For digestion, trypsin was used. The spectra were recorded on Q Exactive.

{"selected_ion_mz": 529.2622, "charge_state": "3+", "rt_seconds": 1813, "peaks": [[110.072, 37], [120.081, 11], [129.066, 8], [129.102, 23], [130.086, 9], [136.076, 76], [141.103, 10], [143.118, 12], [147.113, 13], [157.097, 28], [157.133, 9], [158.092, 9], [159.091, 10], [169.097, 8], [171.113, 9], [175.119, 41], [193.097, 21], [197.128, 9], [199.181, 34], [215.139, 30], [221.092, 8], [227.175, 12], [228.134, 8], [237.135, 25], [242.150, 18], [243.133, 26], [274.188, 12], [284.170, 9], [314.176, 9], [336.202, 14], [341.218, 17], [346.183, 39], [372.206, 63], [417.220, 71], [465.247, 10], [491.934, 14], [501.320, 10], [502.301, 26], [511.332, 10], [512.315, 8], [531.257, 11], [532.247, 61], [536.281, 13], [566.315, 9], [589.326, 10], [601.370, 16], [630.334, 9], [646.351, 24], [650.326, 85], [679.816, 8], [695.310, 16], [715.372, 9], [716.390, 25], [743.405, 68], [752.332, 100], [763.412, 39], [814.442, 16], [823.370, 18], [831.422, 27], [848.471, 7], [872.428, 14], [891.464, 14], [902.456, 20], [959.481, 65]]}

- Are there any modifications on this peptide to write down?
  None to report.

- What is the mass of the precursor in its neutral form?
  The expression (m/z − 1.00728) × 3 evaluates to 1584.765 Da.

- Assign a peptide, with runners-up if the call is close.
  VHVEANLAGYDAGGGR
Confidence: high

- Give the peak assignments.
  110.07 imm(H), 129.07 AG internal, 136.08 imm(Y), 158.09 y1-NH3, 175.12 y1, 193.10 GY-CO internal, 221.09 GY internal, 228.13 NL internal, 237.14 b2, 242.15 LAG internal, 336.20 b3, 346.18 y4, 417.22 y5, 465.25 b4, 532.25 y6, 536.28 b5, 650.33 b6, 695.31 y7, 752.33 y8, 763.41 b7, 823.37 y9, 891.46 b9

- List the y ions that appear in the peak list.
  y1, y4, y5, y6, y7, y8 and y9.

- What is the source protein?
  Lipoprotein (FRAAL4507, Q0RH84), residues 170 to 185.

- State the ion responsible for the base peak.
  At m/z 752.332 the ion is y8, which denotes the last 8 residues (GYDAGGGR), charge 1+.

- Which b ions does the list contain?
  b2, b3, b4, b5, b6, b7 and b9.